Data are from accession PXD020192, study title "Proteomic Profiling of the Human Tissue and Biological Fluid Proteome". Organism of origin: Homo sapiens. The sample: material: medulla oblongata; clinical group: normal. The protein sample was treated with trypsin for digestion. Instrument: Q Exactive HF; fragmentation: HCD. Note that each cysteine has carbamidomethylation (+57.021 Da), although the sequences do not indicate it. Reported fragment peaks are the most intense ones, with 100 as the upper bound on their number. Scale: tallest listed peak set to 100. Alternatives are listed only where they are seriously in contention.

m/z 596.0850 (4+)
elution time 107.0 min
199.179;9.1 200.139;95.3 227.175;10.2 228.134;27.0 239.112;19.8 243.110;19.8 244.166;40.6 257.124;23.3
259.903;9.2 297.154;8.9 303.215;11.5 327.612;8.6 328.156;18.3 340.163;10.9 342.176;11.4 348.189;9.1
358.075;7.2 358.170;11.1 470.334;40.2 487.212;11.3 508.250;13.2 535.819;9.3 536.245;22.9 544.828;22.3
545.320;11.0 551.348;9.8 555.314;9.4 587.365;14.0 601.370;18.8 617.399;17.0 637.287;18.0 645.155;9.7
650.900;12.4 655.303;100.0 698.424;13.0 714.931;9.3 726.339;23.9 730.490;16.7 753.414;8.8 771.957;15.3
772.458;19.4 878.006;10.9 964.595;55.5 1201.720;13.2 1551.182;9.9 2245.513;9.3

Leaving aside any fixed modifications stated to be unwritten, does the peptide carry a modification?
None to report.

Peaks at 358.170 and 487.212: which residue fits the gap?
For a gap of 129.042, the match is glutamate (E), with residue mass 129.043.

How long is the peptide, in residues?
A total of 21 residues.

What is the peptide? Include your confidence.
{"KRLETFLSLLVQNLAPAETHT": 0.99}

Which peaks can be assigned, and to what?
257.124 y_2+, 358.170 y_3+, 487.212 y_4+, 655.303 y_6+, 328.156 y_6++, 726.339 y_7+, 544.828 b_9++, 1201.720 b_10+, 601.370 b_10++, 650.900 b_11++, 714.931 b_12++, 771.957 b_13++, 239.112 y_2-H2O+, 340.163 y_3-H2O+, 637.287 y_6-H2O+, 535.819 b_9-H2O++, 342.176 int. VQN, 348.189 int. FLS, 536.245 int. PAETH, 772.458 b_13++ 13C